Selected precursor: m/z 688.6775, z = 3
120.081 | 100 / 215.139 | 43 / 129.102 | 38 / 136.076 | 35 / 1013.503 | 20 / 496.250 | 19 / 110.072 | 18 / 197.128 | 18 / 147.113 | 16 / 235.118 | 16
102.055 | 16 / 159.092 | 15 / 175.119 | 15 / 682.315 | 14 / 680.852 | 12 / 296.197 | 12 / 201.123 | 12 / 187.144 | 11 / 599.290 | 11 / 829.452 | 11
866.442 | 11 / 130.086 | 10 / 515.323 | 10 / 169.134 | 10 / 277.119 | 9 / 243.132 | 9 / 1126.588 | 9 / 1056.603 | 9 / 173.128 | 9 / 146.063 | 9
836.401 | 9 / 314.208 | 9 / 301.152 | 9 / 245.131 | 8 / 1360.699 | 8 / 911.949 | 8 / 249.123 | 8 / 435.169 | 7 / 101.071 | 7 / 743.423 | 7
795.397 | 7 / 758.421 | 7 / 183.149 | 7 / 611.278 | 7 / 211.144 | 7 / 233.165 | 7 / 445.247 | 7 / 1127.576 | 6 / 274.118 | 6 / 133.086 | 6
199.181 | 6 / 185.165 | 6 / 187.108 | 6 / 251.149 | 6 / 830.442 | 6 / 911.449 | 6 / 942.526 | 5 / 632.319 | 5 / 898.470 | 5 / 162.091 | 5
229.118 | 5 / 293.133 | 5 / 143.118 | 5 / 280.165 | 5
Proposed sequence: ELFENAPHLFAIADSAYR
Estimated probability: 0.99
Modified residues: none | Formula: C95H138N24O28 | Calculated mass: 2063.0112 Da | Precursor error: -0.3 ppm | Bond coverage: 10 of 17 | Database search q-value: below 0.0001 | Measured neutral mass: 2063.011 Da | Order not shown by the fragments: E1-L2, F3-A6, P7-H8, S15-Y17
Matched peaks: 102.06 [a1+], 110.07 [imm(H)], 120.08 [imm(F)], 136.08 [imm(Y)], 175.12 [y1+], 215.14 [a2+], 235.12 [int PH], 243.13 [b2+], 249.12 [int FE-CO], 251.15 [int HL], 277.12 [int FE], 496.25 [y4+], 611.28 [y5+], 680.85 [y12++], 682.32 [y6+], 795.40 [y7+], 866.44 [y8+], 911.45 [y16++], 911.95 [y16++ iso1], 1013.50 [y9+], 1126.59 [y10+], 1360.70 [y12+]

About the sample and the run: organism=Drosophila melanogaster. The protein sample was treated with trypsin for digestion. MS2 spectra: HCD, acquired on Q Exactive.